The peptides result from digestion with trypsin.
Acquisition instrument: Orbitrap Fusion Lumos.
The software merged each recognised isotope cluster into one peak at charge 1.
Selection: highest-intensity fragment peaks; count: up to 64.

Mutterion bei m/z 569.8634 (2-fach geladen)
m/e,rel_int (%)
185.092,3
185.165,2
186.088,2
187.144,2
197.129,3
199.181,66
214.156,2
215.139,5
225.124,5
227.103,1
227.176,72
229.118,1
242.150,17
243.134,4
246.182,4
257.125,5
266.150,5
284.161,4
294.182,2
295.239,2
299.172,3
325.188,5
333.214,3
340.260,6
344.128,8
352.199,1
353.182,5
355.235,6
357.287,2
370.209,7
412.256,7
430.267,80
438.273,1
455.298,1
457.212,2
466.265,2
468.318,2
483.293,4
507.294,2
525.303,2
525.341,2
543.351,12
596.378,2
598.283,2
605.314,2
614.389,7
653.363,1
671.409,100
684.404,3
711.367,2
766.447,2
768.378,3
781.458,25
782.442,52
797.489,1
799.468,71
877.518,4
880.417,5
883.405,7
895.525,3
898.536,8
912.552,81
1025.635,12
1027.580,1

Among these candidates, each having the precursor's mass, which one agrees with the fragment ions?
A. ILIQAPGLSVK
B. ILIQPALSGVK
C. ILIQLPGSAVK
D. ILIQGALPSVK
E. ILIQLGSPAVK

Choose D, ILIQGALPSVK. The number of matched b and y ions is 9 for A, 8 for B, 8 for C, 14 for D and 8 for E.

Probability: 0.99
Marked peaks: y7 671.409 | y9 912.552 | y4 430.267 | b2 227.176 | y8 799.468 | a2 199.181 | y8-NH3 782.442 | y8-H2O 781.458 | internal IQ 242.150 | y5 543.351 | y10 1025.635 | y4-H2O 412.256 | y6 614.389 | internal IQGA 370.209 | b3 340.260 | internal LIQ 355.235 | internal PSV-H2O 266.150 | internal QGA 257.125 | y2 246.182 | internal PSV 284.161 | y3 333.214 | internal PS 185.092 | y9-NH3 895.525 | internal IQG 299.172 | b6 596.378 | internal QG 186.088 | internal IQ-CO 214.156 | b5 525.341 | b4 468.318